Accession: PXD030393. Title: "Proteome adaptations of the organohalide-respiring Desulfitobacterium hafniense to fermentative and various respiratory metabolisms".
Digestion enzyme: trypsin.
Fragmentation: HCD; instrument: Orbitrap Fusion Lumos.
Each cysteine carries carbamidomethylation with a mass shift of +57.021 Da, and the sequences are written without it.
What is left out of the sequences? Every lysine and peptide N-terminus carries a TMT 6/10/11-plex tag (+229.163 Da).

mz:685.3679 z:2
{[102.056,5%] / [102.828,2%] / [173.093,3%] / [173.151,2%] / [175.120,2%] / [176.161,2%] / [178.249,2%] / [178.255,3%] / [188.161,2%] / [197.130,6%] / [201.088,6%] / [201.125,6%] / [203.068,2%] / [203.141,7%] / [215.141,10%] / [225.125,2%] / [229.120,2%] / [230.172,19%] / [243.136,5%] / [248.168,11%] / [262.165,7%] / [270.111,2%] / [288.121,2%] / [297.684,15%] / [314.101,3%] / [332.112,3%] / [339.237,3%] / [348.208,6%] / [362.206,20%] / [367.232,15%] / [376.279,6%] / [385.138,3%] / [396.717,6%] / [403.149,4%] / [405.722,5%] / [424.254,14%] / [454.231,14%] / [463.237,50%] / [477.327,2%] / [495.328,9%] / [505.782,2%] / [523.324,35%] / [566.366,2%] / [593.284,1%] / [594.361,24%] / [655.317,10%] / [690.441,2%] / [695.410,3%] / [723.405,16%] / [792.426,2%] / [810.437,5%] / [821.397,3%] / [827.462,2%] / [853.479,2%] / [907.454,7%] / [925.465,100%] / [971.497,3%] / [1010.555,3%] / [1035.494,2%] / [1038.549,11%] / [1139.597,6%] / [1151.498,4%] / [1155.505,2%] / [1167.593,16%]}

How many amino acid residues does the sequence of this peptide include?
The peptide has 11 residues.

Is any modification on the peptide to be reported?
Modifications to report: none.

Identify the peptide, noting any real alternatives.
HGVAESDIEIA
Conf.: very high, 99%

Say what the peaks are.
mz,ion
102.056,imm(E)
173.093,int AE-CO
201.088,int AE
201.125,int DI-CO
203.068,int SD
203.141,y_2
215.141,int IE-CO
225.125,int IE-H2O
229.120,int DI
230.172,whole tag
243.136,int IE
270.111,int AES-H2O
288.121,int AES
314.101,int ESD-H2O
332.112,int ESD
339.237,a_1
362.206,b_5++
367.232,b_1
396.717,b_6-H2O++
403.149,int AESD
405.722,b_6++
424.254,b_2
454.231,b_7-H2O++
463.237,b_7++
495.328,a_3
523.324,b_3
566.366,a_4
594.361,b_4
695.410,a_5
723.405,b_5
792.426,b_6-H2O
810.437,b_6
907.454,b_7-H2O
925.465,b_7
1010.555,a_8
1038.549,b_8
1139.597,a_9
1167.593,b_9